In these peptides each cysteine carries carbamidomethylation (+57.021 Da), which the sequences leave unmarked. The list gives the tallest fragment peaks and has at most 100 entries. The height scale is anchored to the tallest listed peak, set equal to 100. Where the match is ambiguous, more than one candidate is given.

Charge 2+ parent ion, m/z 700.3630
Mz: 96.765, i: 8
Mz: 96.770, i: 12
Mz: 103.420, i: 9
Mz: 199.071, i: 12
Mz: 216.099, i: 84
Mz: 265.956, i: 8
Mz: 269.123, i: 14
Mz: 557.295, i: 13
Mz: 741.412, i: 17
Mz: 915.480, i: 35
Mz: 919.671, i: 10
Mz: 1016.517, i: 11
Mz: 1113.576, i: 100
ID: NTAPTSSPSITAPR, probability 90%
Calculated monoisotopic mass: 1398.7103 Da; Error: +0.8 ppm; Share of listed intensity explained: 86%; Bonds covered: 5 of 13; From protein: Fetuin-B (Fetub, Q9QX79); Species: Rattus norvegicus; Neutral mass: 1398.711 Da; Order taken from the database: N1-T2, P8-R14
Assigned peaks: 199.07 = b2-NH3; 216.10 = b2; 269.12 = b3-H2O; 557.30 = y11++; 741.41 = y7; 915.48 = y9; 1016.52 = y10; 1113.58 = y11

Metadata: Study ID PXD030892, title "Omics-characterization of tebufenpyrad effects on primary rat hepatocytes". Organism: Rattus norvegicus. Recorded for this sample: treatment: vehicle (DMSO); dose: 0 µM (1% DMSO); time: 24 h. Digestion protease: trypsin. The mass spectrometer used for acquisition was Q Exactive.